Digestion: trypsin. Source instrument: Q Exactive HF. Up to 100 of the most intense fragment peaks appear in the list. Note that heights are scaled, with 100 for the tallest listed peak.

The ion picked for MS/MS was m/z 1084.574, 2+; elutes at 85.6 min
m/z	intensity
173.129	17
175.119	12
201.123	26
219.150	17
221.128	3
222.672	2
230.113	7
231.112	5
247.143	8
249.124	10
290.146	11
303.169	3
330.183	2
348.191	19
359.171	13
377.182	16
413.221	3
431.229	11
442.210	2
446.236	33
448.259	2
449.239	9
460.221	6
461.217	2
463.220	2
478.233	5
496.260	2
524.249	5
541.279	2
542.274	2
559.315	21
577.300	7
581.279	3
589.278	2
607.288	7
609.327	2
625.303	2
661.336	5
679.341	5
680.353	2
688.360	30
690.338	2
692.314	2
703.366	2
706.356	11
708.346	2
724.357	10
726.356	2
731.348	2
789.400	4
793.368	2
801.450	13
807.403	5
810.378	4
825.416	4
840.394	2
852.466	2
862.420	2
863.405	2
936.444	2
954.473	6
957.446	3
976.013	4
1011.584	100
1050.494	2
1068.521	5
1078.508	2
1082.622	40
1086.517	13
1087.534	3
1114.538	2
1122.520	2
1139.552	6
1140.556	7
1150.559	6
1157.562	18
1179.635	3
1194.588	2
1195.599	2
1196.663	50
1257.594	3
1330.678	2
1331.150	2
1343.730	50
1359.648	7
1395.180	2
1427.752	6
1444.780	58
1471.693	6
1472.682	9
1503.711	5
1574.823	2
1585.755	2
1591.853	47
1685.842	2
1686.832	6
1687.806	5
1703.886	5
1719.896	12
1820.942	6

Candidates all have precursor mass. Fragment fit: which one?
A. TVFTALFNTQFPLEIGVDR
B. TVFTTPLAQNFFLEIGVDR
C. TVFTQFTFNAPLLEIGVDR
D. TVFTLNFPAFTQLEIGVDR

Answer: C
Matched b and y ions by option: 11 for A, 11 for B, 21 for C and 11 for D.

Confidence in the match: very strong
Fragment ions: a2 at 173.129; y1 at 175.119; b2 at 201.123; internal VF-28 at 219.150; internal FT-28 at 221.128; internal TQ at 230.113; internal FT-18 at 231.112; internal VF at 247.143; internal FT at 249.124; y2 at 290.146; b3-18 at 330.183; b3 at 348.191; internal FTQ-18 at 359.171; internal FTQ at 377.182; b4-18 at 431.229; y4 at 446.236; b4 at 449.239; internal TQFT at 478.233; internal FTQF at 524.249; y5 at 559.315; b5 at 577.300; y6 at 688.360; b6-18 at 706.356; y7 at 801.450; b7-18 at 807.403; b7 at 825.416; b8-18 at 954.473; y9 at 1011.584; b9-18 at 1068.521; y10 at 1082.622; b9 at 1086.517; b10-18 at 1139.552; b10-18 13C at 1140.556; b10 at 1157.562; y11-17 at 1179.635; y11 at 1196.663; y12 at 1343.730; y13-17 at 1427.752; y13 at 1444.780; y14-17 at 1574.823; y14 at 1591.853; y15 at 1719.896; y16 at 1820.942